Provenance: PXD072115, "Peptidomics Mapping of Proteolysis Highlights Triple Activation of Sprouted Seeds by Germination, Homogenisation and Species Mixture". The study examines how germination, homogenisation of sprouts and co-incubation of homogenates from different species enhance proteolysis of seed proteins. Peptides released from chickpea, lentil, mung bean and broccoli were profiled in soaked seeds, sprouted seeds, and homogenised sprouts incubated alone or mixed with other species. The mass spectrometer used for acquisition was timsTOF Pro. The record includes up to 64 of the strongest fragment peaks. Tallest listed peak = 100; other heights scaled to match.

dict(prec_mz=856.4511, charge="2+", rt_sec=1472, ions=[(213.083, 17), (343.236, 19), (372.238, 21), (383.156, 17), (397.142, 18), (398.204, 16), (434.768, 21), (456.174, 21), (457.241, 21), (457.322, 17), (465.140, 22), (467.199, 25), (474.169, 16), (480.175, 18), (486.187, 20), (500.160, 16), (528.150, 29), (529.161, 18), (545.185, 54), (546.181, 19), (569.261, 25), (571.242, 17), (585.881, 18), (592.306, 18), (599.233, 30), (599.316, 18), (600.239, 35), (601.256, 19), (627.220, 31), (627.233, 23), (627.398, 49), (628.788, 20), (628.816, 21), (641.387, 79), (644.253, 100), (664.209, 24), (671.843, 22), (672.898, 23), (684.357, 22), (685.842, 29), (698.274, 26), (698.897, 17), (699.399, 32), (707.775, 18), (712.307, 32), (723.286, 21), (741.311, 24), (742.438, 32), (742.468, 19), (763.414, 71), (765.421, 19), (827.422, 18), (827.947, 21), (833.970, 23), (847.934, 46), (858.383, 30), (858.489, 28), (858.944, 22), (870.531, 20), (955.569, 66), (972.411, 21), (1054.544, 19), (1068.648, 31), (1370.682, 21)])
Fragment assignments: 343.236 y3, 434.768 y7^2, 457.241 int SQIQ, 528.150 b5-17, 545.185 b5, 627.220 b6-17, 627.398 y5, 641.387 y11^2, 644.253 b6, 698.897 y12^2, 763.414 y13^2, 827.947 y14^2, 847.934 prec-17^2, 955.569 y8, 972.411 b9, 1068.648 y9
Interpretation: GEEDNVISQIQRPVK
Reliability: confident
Modifications: none
Chemical formula: C72H122N22O26
Theoretical neutral mass: 1710.8901 Da
Share of listed intensity explained: 39%
Measured neutral mass: 1710.888 Da
Order not fixed by the main ion series: Q11-R12, P13-K15